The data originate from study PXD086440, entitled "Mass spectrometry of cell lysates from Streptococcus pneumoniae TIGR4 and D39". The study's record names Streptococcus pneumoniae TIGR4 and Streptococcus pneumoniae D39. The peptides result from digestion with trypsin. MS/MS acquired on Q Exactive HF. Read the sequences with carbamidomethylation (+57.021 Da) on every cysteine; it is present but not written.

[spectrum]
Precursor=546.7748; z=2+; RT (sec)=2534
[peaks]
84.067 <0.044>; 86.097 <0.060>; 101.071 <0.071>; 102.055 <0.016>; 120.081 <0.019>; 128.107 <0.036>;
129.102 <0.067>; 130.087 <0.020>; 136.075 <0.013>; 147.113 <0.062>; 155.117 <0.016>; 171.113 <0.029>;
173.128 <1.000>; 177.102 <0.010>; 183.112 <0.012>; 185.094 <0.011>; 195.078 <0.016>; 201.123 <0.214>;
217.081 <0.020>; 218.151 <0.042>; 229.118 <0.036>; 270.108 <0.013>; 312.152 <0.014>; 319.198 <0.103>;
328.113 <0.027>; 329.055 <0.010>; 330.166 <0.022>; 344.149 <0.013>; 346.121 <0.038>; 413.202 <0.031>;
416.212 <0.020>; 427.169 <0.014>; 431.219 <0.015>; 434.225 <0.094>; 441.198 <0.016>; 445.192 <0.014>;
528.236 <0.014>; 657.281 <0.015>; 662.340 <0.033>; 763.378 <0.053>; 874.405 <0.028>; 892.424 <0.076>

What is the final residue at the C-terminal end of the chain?
Lysine (K)

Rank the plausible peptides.
TVETDIDTAK
Match confidence: very strong, 99%
Alternative assignments: nothing close

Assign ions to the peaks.
86.097 (imm L/I) | 102.055 (imm E) | 129.102 (y1-H2O) | 130.087 (y1-NH3) | 147.113 (y1) | 173.128 (a2) | 183.112 (b2-H2O) | 201.123 (b2) | 217.081 (int(TD)) | 218.151 (y2) | 229.118 (int(VE)) | 312.152 (b3-H2O) | 319.198 (y3) | 330.166 (b3) | 413.202 (b4-H2O) | 416.212 (y4-H2O) | 431.219 (b4) | 434.225 (y4) | 445.192 (int(VETD)) | 528.236 (b5-H2O) | 662.340 (y6) | 763.378 (y7) | 874.405 (y8-H2O) | 892.424 (y8)

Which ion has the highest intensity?
The peak at m/z 173.128 comes from a2, that is, the first 2 residues (TV), charge 1+, minus CO.

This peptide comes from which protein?
Alanine--tRNA ligase (alaS, Q04JW5, Streptococcus pneumoniae), residues 631 to 640.

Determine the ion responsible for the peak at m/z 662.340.
m/z 662.340, ion y6, the last 6 residues (DIDTAK), charge 1+.

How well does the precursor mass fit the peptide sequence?
Since the calculated m/z is 546.7746, the error works out to +0.4 ppm.